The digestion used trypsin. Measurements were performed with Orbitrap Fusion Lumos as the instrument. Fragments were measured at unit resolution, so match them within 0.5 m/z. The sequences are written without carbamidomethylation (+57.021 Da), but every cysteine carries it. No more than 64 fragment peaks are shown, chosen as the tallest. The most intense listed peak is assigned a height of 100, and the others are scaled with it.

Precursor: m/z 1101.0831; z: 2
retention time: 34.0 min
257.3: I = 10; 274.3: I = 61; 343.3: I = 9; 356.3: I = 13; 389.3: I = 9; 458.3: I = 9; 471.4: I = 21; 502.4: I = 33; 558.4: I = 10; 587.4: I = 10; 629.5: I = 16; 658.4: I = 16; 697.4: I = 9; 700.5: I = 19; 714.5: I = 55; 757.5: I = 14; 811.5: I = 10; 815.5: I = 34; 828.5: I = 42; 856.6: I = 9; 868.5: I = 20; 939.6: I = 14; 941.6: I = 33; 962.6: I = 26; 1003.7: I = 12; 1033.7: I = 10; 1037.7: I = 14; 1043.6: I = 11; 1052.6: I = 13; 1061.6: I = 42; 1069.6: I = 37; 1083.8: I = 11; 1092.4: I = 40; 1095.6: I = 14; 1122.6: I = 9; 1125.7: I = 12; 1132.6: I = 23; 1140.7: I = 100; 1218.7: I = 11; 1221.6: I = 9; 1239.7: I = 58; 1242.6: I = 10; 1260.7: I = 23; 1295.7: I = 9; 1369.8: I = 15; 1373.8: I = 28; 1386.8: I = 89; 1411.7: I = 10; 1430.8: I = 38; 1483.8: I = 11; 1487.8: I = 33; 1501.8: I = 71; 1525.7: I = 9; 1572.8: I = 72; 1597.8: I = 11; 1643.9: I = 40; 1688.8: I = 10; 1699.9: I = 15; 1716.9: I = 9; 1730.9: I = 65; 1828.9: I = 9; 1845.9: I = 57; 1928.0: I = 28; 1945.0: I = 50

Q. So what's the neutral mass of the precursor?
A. Subtract 1.00728 from the m/z and multiply the result by 2: 2200.152 Da.

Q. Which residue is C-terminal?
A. The residue is arginine (R).

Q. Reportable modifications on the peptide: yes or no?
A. None.

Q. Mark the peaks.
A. 257.3 b2+ | 274.3 y2+ | 356.3 b3+ | 389.3 y3+ | 471.4 b4+ | 502.4 y4+ | 558.4 b5+ | 629.5 b6+ | 697.4 y6-NH3+ | 700.5 b7+ | 714.5 y6+ | 811.5 y7-NH3+ | 815.5 b8+ | 828.5 y7+ | 941.6 y8+ | 962.6 b9+ | 1043.6 b10-H2O+ | 1052.6 y9-NH3+ | 1061.6 b10+ | 1069.6 y9+ | 1092.4 prec-H2O++ | 1122.6 y10-H2O+ | 1132.6 b11+ | 1140.7 y10+ | 1239.7 y11+ | 1242.6 b12-H2O+ | 1260.7 b12+ | 1369.8 y12-NH3+ | 1373.8 b13+ | 1386.8 y12+ | 1483.8 y13-H2O+ | 1487.8 b14+ | 1501.8 y13+ | 1572.8 y14+ | 1643.9 y15+ | 1699.9 b16+ | 1730.9 y16+ | 1828.9 y17-NH3+ | 1845.9 y17+ | 1928.0 b18+ | 1945.0 y18+

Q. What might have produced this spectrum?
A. KKVDSAADFVAQLNPDIDVR
Confidence in the match: high, 99%